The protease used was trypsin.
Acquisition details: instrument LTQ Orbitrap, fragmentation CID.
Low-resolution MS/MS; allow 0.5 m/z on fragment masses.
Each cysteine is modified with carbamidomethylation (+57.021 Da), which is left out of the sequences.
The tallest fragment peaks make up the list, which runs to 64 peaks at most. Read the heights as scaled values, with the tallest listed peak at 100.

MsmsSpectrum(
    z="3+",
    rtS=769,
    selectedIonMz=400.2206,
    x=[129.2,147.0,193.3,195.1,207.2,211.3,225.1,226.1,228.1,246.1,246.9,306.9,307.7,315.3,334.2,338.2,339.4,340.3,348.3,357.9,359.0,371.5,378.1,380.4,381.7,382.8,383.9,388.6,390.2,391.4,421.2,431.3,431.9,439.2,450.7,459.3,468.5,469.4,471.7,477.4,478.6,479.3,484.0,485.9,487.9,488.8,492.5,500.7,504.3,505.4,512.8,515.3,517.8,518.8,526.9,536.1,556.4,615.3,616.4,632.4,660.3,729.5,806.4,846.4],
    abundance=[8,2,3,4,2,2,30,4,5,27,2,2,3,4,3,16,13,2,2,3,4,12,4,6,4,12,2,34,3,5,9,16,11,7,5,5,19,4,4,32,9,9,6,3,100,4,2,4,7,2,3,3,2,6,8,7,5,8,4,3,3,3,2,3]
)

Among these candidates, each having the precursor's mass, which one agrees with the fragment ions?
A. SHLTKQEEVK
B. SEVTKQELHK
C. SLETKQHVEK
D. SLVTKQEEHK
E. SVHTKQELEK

Answer: A (SHLTKQEEVK). Number of matched b and y ions: 14 for A, 4 for B, 4 for C, 5 for D and 5 for E.

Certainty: 99%
Assignments: y1+ = 147.0 | b2+ = 225.1 | y2-H2O+ = 228.1 | y2+ = 246.1 | b3+ = 338.2 | b6++ = 348.3 | y9+++ = 371.5 | b4-H2O+ = 421.2 | y7++ = 431.3 | b4+ = 439.2 | b8-H2O++ = 468.5 | b8++ = 477.4 | y8++ = 487.9 | y4+ = 504.3 | y4+ M+1 = 505.4 | b9++ = 526.9 | y9++ = 556.4 | y5+ = 632.4